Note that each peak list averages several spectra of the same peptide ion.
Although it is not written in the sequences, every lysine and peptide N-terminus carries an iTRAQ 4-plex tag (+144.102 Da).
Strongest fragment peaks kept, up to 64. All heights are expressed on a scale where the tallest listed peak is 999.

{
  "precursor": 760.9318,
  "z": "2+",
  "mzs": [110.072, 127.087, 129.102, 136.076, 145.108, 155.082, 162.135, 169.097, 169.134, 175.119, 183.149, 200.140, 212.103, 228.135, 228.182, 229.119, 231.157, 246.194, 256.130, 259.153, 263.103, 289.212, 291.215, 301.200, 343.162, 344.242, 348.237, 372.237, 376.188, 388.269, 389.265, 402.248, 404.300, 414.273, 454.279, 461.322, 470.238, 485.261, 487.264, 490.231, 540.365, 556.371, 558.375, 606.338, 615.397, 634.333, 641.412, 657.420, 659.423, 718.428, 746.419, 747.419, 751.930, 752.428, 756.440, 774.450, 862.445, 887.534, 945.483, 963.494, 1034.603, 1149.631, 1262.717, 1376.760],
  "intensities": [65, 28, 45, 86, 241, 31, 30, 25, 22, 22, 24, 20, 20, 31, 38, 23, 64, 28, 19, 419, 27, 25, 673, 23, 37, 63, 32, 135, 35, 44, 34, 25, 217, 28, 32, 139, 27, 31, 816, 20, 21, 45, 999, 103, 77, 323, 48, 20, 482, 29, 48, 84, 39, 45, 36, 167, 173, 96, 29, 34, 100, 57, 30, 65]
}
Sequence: NIDFIDTPGLK
ID confidence: 99%
Modifications: only the fixed ones
Elemental formula: C64[13C]6H113N15[15N]2O20
Matched intensity: 84%
Backbone bonds with an ion: 10 of 10
Order not shown by the fragments: none
Assignments:
- 291.22: y1
- 404.30: y2
- 461.32: y3
- 558.38: y4
- 659.42: y5
- 774.45: y6
- 887.53: y7
- 1034.60: y8
- 1149.63: y9
- 1262.72: y10
- 259.15: b1
- 372.24: b2
- 487.26: b3
- 634.33: b4
- 747.42: b5
- 862.45: b6
- 963.49: b7
- 540.37: y4-18
- 641.41: y5-18
- 756.44: y6-18
- 470.24: b3-17
- 945.48: b7-18
- 231.16: a1
- 344.24: a2
- 606.34: a4
- 751.93: prec-18(2+)
- 752.43: prec-17(2+)
- 127.09: int. PG-28
- 155.08: int. PG
- 229.12: int. ID
- 256.13: int. TPG
- 263.10: int. DF
- 376.19: int. IDF
- 145.11: cleaved tag

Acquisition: Sample species: Plasmodium falciparum. Fragmentation method: HCD.